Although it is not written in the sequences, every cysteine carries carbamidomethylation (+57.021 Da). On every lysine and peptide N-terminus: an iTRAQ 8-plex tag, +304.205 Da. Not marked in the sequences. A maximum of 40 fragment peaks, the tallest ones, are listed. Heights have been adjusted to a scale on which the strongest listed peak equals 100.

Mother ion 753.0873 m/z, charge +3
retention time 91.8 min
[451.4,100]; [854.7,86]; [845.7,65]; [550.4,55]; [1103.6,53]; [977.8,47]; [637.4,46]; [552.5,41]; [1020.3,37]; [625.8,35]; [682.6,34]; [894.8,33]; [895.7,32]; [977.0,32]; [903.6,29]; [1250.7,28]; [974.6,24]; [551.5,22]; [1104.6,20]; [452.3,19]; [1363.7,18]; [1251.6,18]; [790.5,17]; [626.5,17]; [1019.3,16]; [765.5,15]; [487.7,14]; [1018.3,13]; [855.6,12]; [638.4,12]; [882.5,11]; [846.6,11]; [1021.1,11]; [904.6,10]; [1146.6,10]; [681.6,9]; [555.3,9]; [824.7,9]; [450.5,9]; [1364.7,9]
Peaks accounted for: {"y(1)": 451.4, "y(2)": 550.4, "y(3)": 637.4, "y(4)": 765.5, "b(4)": 790.5, "b(5)": 903.6, "b(6)": 974.6, "b(7)": 1103.6, "b(7)++": 552.5, "b(8)": 1250.7, "b(8)++": 625.8, "b(9)": 1363.7, "b(9)++": 682.6, "b(12)++": 854.7, "b(12)-H2O++": 845.7, "y(1) iso1": 452.3, "y(2) iso1": 551.5, "y(3) iso1": 638.4, "b(5) iso1": 904.6, "b(7) iso1": 1104.6, "b(8) iso1": 1251.6, "b(9) iso1": 1364.7}
Call: DIEQIAEFLEQSVK
Certainty: 99%
Could also be: none in contention
Chemical formula: C87[13C]14H165N23[15N]2O32 | Calculated monoisotopic mass: 2256.2463 Da | Error: -2.8 ppm | Intensity explained: 69% | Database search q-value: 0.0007 | Protein: DNA ligase 1 (Lig1, Q9JHY8) | Precursor neutral mass: 2256.240 Da | Stretches of unproven order: D1-Q4

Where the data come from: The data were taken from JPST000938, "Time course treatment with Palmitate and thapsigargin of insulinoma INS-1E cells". The sample originates from Rattus rattus. Experimental condition: material: INS-1E insulinoma cells; strain: INS-1E. The proteins were cleaved with trypsin. Measured on LTQ Orbitrap Velos (CID). Expect fragment mass errors of up to 0.5 m/z.